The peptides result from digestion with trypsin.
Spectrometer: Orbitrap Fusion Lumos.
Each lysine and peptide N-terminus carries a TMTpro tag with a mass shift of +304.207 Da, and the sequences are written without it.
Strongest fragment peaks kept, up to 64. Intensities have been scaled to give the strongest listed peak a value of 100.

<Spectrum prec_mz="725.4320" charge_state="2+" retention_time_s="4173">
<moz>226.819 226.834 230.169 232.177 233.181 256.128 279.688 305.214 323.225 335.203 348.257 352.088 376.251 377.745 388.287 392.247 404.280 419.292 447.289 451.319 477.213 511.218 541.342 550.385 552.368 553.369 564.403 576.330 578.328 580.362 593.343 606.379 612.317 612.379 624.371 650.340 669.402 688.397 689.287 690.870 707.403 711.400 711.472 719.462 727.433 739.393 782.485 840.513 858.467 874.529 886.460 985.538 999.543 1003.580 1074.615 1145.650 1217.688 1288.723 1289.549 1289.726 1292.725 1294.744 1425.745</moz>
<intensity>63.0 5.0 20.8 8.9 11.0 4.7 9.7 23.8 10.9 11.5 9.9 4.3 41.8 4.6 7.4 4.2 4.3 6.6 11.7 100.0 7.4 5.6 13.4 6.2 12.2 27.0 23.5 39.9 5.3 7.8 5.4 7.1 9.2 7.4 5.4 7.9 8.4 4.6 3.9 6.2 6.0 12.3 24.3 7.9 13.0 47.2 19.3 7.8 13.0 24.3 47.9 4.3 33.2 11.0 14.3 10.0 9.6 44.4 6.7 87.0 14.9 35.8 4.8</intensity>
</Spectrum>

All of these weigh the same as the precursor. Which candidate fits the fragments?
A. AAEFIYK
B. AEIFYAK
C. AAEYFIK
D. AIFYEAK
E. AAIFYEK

The answer is AAEYFIK, option C. b and y ions with a match: 8 for A, 4 for B, 12 for C, 4 for D and 7 for E.

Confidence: 99%
Annotation:
* 451.32 = y1
* 886.46 = b5
* 739.39 = b4
* 376.25 = b1
* 576.33 = b3
* 999.54 = b6
* 711.47 = y3
* 874.53 = y4
* 305.21 = tag ion
* 564.40 = y2
* 1074.62 = y6
* 858.47 = a5
* 711.40 = a4
* 447.29 = b2
* 1003.58 = y5
* 348.26 = a1
* 419.29 = a2
* 511.22 = int. AEYF